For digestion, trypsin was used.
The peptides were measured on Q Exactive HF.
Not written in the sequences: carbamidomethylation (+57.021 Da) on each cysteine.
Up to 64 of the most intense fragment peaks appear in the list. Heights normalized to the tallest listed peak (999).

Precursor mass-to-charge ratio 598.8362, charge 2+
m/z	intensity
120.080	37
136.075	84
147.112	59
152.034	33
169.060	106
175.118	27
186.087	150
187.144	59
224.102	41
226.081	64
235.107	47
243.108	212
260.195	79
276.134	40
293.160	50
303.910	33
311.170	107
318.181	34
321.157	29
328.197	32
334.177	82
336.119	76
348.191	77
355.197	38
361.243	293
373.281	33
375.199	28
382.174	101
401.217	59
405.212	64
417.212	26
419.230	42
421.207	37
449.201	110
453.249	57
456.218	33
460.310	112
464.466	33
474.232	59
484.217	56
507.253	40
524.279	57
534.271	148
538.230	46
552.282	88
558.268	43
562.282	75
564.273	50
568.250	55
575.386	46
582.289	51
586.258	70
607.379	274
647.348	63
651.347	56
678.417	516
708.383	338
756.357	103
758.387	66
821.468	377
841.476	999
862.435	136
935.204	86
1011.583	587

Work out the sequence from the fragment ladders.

The precursor has m/z 598.8362 and charge 2+, which gives a neutral mass of 1195.658 Da.

Reading from the C-terminal end, the y series starts at water plus a proton (19.018):
y1 147.112: +128.094 = K
y2 260.195: +113.083 = L/I
y3 361.243: +101.048 = T
y4 460.310: +99.067 = V
y5 607.379: +147.069 = F
y6 678.417: +71.038 = A
y7 841.476: +163.059 = Y
y9 1011.583: +170.107 = possibly A + V, or G + L/I
From the last y ion to the intact peptide (MH+): 185.08 = possibly A + N, or G + Q

b ladder (N-terminus first), start = proton (1.007):
b2 186.087: +185.080 = possibly A + N, or G + Q
b3 243.108: +57.021 = G

Joining the ladders at b 243.108 and y 841.476: 113.09 = L/I

So far the sequence reads [gap 185.080]GLYAFVTLK, with masses in place of the unread parts. L is written for L/I.

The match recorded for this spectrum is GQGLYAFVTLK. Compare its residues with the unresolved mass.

185.080 = GQ (calculated 185.080)
The whole peptide comes to 1195.660 Da, against 1195.658 measured.

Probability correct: 99%
Fragment annotation: 841.476: y(7)+, 1011.583: y(9)+, 678.417: y(6)+, 361.243: y(3)+, 607.379: y(5)+, 243.108: b(3)+, 186.087: b(2)+, 460.310: y(4)+, 169.060: b(2)-NH3+, 382.174: int YAF, 136.075: imm. Y, 334.177: int GLY, 260.195: y(2)+, 348.191: int LYA, 405.212: int GLYA, 226.081: b(3)-NH3+, 147.112: y(1)+, 235.107: int YA, 419.230: int AFVT, 120.080: imm. F, 318.181: int AFV